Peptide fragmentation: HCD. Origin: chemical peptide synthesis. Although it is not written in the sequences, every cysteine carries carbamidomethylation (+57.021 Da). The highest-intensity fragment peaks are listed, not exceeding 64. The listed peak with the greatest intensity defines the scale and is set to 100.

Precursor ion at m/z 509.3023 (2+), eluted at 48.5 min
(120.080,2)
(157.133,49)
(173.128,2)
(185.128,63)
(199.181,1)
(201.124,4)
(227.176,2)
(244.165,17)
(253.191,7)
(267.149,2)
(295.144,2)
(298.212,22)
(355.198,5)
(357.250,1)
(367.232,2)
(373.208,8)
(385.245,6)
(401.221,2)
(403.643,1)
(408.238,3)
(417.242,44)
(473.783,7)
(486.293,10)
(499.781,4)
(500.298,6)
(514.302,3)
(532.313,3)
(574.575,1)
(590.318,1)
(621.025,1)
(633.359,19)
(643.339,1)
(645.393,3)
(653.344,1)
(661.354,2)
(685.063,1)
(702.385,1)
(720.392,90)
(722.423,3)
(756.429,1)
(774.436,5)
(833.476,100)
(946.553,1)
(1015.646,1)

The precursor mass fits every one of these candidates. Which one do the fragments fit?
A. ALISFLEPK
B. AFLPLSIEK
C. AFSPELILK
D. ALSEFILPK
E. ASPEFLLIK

A

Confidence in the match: near certain, 99%
What each peak is:
* 244.165 = y2 +PK
* 373.208 = y3 +E
* 486.293 = y4 +L
* 633.359 = y5 +F
* 720.392 = y6 +S
* 833.476 = y7 +I
* 417.242 = y7²⁺
* 946.553 = y8 +L
* 473.783 = y8²⁺
* 185.128 = b2 +AL
* 298.212 = b3 +I
* 385.245 = b4 +S
* 532.313 = b5 +F
* 645.393 = b6 +L
* 774.436 = b7 +E
* 355.198 = y3-H2O
* 702.385 = y6-H2O
* 408.238 = y7-H2O²⁺
* 367.232 = b4-H2O
* 514.302 = b5-H2O
* 756.429 = b7-H2O
* 157.133 = a2
* 357.250 = a4
* 500.298 = p-H2O²⁺
* 173.128 = int(IS-CO)
* 199.181 = int(LI-CO)
* 201.124 = int(IS)
* 227.176 = int(LI)
* 120.080 = immonium F